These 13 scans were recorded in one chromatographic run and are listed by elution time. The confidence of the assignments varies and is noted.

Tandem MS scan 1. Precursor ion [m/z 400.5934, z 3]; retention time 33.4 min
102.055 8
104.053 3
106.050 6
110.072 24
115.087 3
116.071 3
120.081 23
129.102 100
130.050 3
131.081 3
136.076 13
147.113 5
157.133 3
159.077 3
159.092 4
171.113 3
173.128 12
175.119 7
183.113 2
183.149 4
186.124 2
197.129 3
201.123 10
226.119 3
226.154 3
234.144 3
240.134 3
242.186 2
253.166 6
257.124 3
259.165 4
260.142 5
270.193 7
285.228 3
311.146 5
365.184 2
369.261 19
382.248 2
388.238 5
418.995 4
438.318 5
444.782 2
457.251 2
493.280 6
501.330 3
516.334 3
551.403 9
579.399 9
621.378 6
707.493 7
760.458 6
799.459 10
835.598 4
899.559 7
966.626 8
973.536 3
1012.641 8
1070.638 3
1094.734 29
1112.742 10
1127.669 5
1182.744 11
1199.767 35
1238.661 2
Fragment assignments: 106.050 (y1 +S), 234.144 (y2 +K), 365.184 (y3 +M), 493.280 (y4 +K), 621.378 (y5 +K), 270.193 (b2 +IR), 369.261 (b3 +V), 579.399 (b5 +PL), 707.493 (b6 +K), 835.598 (b7 +K), 966.626 (b8 +M), 1094.734 (b9 +K), 253.166 (b2-NH3), 551.403 (a5), 1199.767 (prec), 388.238 (int. KKM), 516.334 (int. KKMK), 104.053 (M immonium)
Call: IRVPLKKMKS, probability 0.98
PTMs: none | Backbone bonds with an ion: 7 of 9 | Neutral mass: 1198.758 Da

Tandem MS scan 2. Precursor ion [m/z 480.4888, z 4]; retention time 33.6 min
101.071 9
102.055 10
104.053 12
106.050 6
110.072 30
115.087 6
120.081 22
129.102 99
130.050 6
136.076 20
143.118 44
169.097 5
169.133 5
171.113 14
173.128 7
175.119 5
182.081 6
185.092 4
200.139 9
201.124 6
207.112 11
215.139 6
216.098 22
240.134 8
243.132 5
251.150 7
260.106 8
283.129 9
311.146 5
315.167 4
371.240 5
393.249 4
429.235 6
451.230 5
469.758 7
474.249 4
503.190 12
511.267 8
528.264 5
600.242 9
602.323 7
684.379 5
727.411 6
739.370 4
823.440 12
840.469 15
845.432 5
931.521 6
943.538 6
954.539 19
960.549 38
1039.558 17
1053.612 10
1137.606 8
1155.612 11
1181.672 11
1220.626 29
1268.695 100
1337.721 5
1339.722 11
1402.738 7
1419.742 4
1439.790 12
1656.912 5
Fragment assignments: 182.081 (y1 +Y), 283.129 (y2 +T), 1220.626 (y11), 511.267 (y14+++ +DPV), 260.106 (b2 +MQ), 503.190 (b4 +QD), 600.242 (b5 +P), 101.071 (Q immonium), 104.053 (M immonium), 110.072 (H immonium), 136.076 (Y immonium)
Call: MQQDPVASSHKIDAKTY, probability 0.90
PTMs: none | Backbone bonds with an ion: 7 of 16 | Neutral mass: 1917.926 Da

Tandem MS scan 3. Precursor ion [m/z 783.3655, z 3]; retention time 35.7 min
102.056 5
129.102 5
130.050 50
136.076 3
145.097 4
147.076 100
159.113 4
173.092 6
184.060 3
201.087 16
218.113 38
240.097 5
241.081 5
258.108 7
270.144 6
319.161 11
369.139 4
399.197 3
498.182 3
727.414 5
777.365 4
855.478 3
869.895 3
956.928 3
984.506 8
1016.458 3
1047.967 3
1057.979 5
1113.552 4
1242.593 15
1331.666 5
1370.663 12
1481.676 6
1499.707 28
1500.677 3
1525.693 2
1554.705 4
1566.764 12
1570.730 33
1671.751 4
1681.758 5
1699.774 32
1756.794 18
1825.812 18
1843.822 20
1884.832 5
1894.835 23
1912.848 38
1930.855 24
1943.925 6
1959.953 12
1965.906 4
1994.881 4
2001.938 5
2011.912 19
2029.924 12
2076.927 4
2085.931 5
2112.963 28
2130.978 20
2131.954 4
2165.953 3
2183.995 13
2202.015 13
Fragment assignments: 147.076 (y1 +Q), 218.113 (y2 +A), 319.161 (y3 +T), 727.414 (b6), 984.506 (b8 +QE), 1113.552 (b9 +E), 1242.593 (b10 +E), 1370.663 (b11 +Q), 1499.707 (b12 +E), 1570.730 (b13 +A), 1699.774 (b14 +E), 1756.794 (b15 +G), 1843.822 (b16 +S), 1930.855 (b17 +S), 2029.924 (b18 +V), 2130.978 (b19 +T), 2202.015 (b20 +A), 130.050 (y1-NH3), 201.087 (y2-NH3), 1481.676 (b12-H2O), 1681.758 (b14-H2O), 869.895 (b15-H2O++), 1825.812 (b16-H2O), 1912.848 (b17-H2O), 956.928 (b17-H2O++), 2011.912 (b18-H2O), 2112.963 (b19-H2O), 2183.995 (b20-H2O), 2001.938 (a18), 777.365 (prec-H2O+++), 145.097 (int. TA-CO), 173.092 (int. TA), 240.097 (int. EQ-H2O), 258.108 (int. EQ), 102.056 (E immonium)
Call: KARELEQEEEQEAEGSSVTAQ, probability 0.99
PTMs: none | Backbone bonds with an ion: 14 of 20 | Neutral mass: 2347.075 Da

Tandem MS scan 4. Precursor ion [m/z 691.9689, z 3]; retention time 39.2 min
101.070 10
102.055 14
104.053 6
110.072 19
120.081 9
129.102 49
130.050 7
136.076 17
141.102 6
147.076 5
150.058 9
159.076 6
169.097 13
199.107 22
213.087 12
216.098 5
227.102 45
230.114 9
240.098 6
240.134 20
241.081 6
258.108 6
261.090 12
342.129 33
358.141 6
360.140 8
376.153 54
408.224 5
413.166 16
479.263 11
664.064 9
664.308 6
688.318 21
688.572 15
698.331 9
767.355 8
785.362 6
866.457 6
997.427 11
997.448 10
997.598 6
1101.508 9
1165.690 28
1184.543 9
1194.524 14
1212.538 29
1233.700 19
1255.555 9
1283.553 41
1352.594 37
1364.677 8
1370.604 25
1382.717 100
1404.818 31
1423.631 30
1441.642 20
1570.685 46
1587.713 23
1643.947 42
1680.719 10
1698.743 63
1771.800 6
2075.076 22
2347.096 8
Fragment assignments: 150.058 (y1 +M), 376.153 (y3 +PE), 698.331 (b5), 785.362 (b6 +S), 997.448 (b8 +PD), 1212.538 (b10 +SQ), 1370.604 (b12 +AS), 1441.642 (b13 +A), 1570.685 (b14 +E), 1698.743 (b15 +Q), 261.090 (y2-H2O), 358.141 (y3-H2O), 767.355 (b6-H2O), 1194.524 (b10-H2O), 1352.594 (b12-H2O), 1423.631 (b13-H2O), 1680.719 (b15-H2O), 1184.543 (a10), 230.114 (int. ASA), 101.070 (Q immonium), 102.055 (E immonium), 104.053 (M immonium), 110.072 (H immonium), 120.081 (F immonium)
Call: HQRFESPDSQASAEQPEM, probability 0.99
PTMs: none | Backbone bonds with an ion: 9 of 17 | Neutral mass: 2072.885 Da

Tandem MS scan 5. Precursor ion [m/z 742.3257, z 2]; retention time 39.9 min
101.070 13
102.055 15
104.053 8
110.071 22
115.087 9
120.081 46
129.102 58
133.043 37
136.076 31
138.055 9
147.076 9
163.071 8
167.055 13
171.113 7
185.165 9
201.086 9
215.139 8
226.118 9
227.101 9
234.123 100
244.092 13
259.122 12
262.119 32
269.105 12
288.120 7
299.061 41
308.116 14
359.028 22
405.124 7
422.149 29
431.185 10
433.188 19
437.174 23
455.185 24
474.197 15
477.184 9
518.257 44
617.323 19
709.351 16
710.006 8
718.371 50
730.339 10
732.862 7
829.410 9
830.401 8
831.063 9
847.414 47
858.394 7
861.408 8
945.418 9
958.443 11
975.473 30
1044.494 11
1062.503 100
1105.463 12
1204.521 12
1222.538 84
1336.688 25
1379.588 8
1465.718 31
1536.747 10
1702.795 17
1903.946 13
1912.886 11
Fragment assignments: 518.257 (y4), 617.323 (y5 +V), 718.371 (y6 +T), 847.414 (y7 +E), 975.473 (y8 +Q), 1062.503 (y9 +S), 1222.538 (y10 +C(cam)), 262.119 (b2 +NF), 422.149 (b3 +C(cam)), 829.410 (y7-H2O), 958.443 (y8-NH3), 1044.494 (y9-H2O), 1204.521 (y10-H2O), 405.124 (b3-NH3), 1105.463 (b9-NH3), 234.123 (a2), 101.070 (Q immonium), 102.055 (E immonium), 120.081 (F immonium), 133.043 (C(cam) immonium)
Call: NFC(cam)SQETVREDV, probability 0.99
PTMs: carbamidomethylation on C3 | Backbone bonds with an ion: 7 of 11 | Neutral mass: 1482.637 Da

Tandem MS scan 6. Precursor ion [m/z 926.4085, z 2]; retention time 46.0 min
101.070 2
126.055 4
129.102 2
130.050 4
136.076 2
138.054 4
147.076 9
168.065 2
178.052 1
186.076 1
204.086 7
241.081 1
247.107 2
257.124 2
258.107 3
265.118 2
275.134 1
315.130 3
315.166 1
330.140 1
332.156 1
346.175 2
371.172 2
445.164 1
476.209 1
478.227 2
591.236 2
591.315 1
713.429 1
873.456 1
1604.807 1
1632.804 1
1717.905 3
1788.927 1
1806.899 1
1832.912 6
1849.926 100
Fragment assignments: 147.076 (y1 +Q), 275.134 (y2 +Q), 332.156 (y3 +G), 476.209 (y5 +GS), 591.236 (y6 +D), 265.118 (b2 +YT), 478.227 (b4 +VN), 591.315 (b5 +I), 130.050 (y1-NH3), 257.124 (y2-H2O), 258.107 (y2-NH3), 315.130 (y3-NH3), 247.107 (b2-H2O), 346.175 (b3-H2O), 101.070 (Q immonium), 136.076 (Y immonium)
Call: YTVNINGNDGNVDGSGQQ, probability 0.90
PTMs: none | Backbone bonds with an ion: 8 of 17 | Neutral mass: 1850.802 Da

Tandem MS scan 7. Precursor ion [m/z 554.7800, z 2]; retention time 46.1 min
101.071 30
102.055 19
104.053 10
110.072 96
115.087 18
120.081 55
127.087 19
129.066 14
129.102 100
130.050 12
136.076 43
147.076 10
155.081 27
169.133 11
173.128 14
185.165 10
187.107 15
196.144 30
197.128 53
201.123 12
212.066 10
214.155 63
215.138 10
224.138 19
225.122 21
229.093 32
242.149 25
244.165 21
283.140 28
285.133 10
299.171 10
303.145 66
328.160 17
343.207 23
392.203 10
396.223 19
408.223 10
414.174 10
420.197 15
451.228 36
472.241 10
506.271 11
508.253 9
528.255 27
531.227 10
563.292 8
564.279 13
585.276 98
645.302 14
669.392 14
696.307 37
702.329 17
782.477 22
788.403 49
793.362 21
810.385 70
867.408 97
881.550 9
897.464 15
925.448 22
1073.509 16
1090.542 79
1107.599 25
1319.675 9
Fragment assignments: 303.145 (y2 +HF), 528.255 (y4 +PQ), 585.276 (y5 +G), 810.385 (y7 +PQ), 867.408 (y8 +G), 242.149 (b2 +QL), 299.171 (b3 +G), 396.223 (b4 +P), 472.241 (b9++), 285.133 (y2-H2O), 414.174 (y3-NH3), 696.307 (y6-NH3), 793.362 (y7-NH3), 224.138 (b2-H2O), 225.122 (b2-NH3), 506.271 (b5-H2O), 563.292 (b6-H2O), 564.279 (b6-NH3), 788.403 (b8-H2O), 101.071 (a1), 214.155 (a2), 127.087 (int. GP-CO), 155.081 (int. GP), 283.140 (int. GPQ), 420.197 (int. GPQH), 508.253 (int. PQGPQ), 110.072 (H immonium), 120.081 (F immonium)
Call: QLGPQGPQHF, probability 0.99
PTMs: none | Backbone bonds with an ion: 7 of 9 | Neutral mass: 1107.545 Da

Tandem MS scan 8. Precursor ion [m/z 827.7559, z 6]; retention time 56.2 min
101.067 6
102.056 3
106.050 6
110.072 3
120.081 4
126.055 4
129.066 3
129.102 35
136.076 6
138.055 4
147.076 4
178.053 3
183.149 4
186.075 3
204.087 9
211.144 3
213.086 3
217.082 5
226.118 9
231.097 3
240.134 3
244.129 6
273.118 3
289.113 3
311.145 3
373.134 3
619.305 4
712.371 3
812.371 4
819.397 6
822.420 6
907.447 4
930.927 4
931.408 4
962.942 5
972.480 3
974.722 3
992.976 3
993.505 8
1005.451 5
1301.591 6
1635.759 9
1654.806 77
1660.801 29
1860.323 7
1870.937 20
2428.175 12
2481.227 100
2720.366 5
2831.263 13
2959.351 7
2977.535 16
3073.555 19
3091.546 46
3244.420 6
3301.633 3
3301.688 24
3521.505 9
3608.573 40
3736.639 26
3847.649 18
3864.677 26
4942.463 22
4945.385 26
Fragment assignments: none
Call: unassigned
Neutral mass: 4960.492 Da

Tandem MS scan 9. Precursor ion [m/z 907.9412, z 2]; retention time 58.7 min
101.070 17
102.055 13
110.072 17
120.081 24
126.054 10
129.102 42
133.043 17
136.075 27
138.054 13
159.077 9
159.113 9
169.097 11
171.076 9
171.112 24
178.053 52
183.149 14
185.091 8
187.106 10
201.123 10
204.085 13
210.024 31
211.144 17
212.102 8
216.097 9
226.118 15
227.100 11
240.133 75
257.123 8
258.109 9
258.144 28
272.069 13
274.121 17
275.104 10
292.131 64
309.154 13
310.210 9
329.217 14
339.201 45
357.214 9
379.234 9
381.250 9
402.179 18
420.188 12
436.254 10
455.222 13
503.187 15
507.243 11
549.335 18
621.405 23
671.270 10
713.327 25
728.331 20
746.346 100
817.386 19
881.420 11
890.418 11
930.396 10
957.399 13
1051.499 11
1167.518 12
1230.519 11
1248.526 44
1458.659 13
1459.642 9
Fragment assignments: 292.131 (y2 +C(cam)L), 420.188 (y3 +Q), 746.346 (y7), 817.386 (y8 +A), 1248.526 (y12), 1458.659 (y14 +PL), 171.112 (b2 +VA), 258.144 (b3 +S), 357.214 (b4 +V), 274.121 (y2-H2O), 402.179 (y3-H2O), 728.331 (y7-H2O), 1230.519 (y12-H2O), 240.133 (b3-H2O), 339.201 (b4-H2O), 436.254 (b5-H2O), 549.335 (b6-H2O), 329.217 (a4), 159.077 (int. AS), 159.113 (int. SV-CO), 169.097 (int. AP), 183.149 (int. PL-CO), 185.091 (int. PS), 187.106 (int. SV), 211.144 (int. PL), 226.118 (int. PAG), 310.210 (int. VPL), 455.222 (int. PAGTQ), 503.187 (int. PSSC(cam)A), 101.070 (Q immonium), 133.043 (C(cam) immonium)
Call: VASVPLPSSC(cam)APAGTQC(cam)L, probability 0.90
PTMs: carbamidomethylation on C10 and carbamidomethylation on C17 | Backbone bonds with an ion: 8 of 17 | Neutral mass: 1813.868 Da

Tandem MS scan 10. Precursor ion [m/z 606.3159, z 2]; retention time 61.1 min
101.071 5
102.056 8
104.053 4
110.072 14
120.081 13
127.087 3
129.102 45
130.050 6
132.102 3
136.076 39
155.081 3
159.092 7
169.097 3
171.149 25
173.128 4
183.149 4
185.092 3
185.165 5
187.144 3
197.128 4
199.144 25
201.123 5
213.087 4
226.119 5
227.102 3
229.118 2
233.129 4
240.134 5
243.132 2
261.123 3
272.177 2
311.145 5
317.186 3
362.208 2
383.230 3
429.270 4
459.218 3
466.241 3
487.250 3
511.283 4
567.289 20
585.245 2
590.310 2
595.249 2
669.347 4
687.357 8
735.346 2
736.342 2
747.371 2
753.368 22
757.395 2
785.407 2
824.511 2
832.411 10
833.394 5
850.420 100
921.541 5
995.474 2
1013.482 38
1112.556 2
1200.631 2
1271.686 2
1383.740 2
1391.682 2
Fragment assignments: 466.241 (y3 +QRY), 567.289 (y4 +T), 753.368 (y5 +W), 850.420 (y6 +P), 1013.482 (y7 +Y), 1112.556 (y8 +V), 199.144 (b2 +VV), 362.208 (b3 +Y), 736.342 (y5-NH3), 832.411 (y6-H2O), 833.394 (y6-NH3), 995.474 (y7-H2O), 171.149 (a2), 233.129 (int. YP-CO), 261.123 (int. YP), 669.347 (int. PWTQR), 101.071 (Q immonium), 136.076 (Y immonium), 159.092 (W immonium)
Call: VVYPWTQRY, probability 0.98
PTMs: none | Backbone bonds with an ion: 6 of 8 | Neutral mass: 1210.617 Da

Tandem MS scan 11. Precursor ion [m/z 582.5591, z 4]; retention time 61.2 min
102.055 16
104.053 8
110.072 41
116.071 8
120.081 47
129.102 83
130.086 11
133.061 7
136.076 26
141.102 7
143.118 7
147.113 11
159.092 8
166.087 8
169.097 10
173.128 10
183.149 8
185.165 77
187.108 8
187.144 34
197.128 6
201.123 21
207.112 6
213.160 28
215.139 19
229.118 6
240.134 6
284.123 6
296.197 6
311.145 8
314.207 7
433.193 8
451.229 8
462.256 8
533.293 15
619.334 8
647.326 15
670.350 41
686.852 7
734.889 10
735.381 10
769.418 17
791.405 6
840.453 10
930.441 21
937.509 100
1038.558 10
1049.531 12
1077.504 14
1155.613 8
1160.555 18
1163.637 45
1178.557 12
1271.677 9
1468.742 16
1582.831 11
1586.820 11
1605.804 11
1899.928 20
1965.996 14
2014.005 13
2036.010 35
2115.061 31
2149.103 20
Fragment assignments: 147.113 (y1 +K), 462.256 (y4 +SLD), 533.293 (y5 +A), 670.350 (y6 +H), 769.418 (y7 +V), 840.453 (y8 +A), 937.509 (y9 +P), 1038.558 (y10 +T), 1468.742 (y14), 1605.804 (y15 +H), 2014.005 (y19), 2115.061 (y20 +T), 213.160 (b2 +LV), 314.207 (b3 +T), 129.102 (y1-H2O), 130.086 (y1-NH3), 296.197 (b3-H2O), 686.852 (b13-H2O++), 735.381 (b14-H2O++), 185.165 (a2), 141.102 (int. PA-CO), 169.097 (int. PA), 173.128 (int. VT-CO), 187.144 (int. TL-CO), 197.128 (int. TL-H2O), 201.123 (int. VT), 215.139 (int. TL), 229.118 (int. LD), 284.123 (int. PAD), 433.193 (int. ASHH), 110.072 (H immonium), 120.081 (F immonium)
Call: LVTLASHHPADFTPAVHASLDK, probability 0.99
PTMs: none | Backbone bonds with an ion: 12 of 21 | Neutral mass: 2326.207 Da

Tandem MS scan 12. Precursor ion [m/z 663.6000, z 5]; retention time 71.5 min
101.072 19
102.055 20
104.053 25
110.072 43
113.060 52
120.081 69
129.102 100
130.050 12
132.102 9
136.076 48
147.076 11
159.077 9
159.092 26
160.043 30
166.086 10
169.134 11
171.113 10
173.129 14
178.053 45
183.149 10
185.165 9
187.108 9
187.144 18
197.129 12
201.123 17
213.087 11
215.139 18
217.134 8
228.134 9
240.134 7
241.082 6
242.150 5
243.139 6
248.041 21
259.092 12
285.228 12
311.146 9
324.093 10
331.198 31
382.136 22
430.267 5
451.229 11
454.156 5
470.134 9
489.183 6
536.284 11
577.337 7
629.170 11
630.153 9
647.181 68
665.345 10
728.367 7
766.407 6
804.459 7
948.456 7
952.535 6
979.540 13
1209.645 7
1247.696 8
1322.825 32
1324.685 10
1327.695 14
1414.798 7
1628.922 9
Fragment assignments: none
Call: unassigned
Neutral mass: 3312.964 Da

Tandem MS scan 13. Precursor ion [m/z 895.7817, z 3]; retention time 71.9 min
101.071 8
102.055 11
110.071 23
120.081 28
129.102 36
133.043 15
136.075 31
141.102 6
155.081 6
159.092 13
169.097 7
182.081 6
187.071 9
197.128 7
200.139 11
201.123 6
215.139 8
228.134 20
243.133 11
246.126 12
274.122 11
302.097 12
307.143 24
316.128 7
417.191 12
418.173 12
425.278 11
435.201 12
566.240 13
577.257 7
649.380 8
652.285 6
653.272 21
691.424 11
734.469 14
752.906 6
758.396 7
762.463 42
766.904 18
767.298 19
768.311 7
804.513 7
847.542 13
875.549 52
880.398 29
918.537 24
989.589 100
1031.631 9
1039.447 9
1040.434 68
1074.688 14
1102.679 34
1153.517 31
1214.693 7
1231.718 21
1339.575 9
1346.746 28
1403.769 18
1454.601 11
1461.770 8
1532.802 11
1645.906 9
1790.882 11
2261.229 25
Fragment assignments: 307.143 (y2 +C(cam)K), 435.201 (y3 +Q), 566.240 (y4 +M), 653.272 (y5 +S), 880.398 (y7 +LN), 1040.434 (y8 +C(cam)), 1153.517 (y9 +I), 577.257 (y9++), 1339.575 (y11 +GE), 1454.601 (y12 +D), 169.097 (b2 +AP), 649.380 (b7), 762.463 (b8 +I), 875.549 (b9 +I), 989.589 (b10 +N), 1102.679 (b11 +L), 1231.718 (b12 +E), 1346.746 (b13 +D), 1403.769 (b14 +G), 1532.802 (b15 +E), 766.904 (b15++), 1645.906 (b16 +I), 129.102 (y1-H2O), 417.191 (y3-H2O), 418.173 (y3-NH3), 1214.693 (b12-NH3), 758.396 (b15-NH3++), 141.102 (a2), 734.469 (a8), 155.081 (int. PG), 187.071 (int. GE), 200.139 (int. IN-CO), 215.139 (int. LE-CO), 228.134 (int. IN), 243.133 (int. LE), 246.126 (int. IC(cam)-CO), 274.122 (int. IC(cam)), 302.097 (int. EDG), 101.071 (Q immonium), 102.055 (E immonium), 133.043 (C(cam) immonium)
Call: APGPRGLIINLEDGEIC(cam)LNSMQC(cam)K, probability 0.90
PTMs: carbamidomethylation on C17 and carbamidomethylation on C23 | Backbone bonds with an ion: 16 of 23 | Neutral mass: 2684.323 Da

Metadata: The sample is from Mus musculus. Digestion protocol: none (no protease). The mass spectrometer used for acquisition was Q Exactive.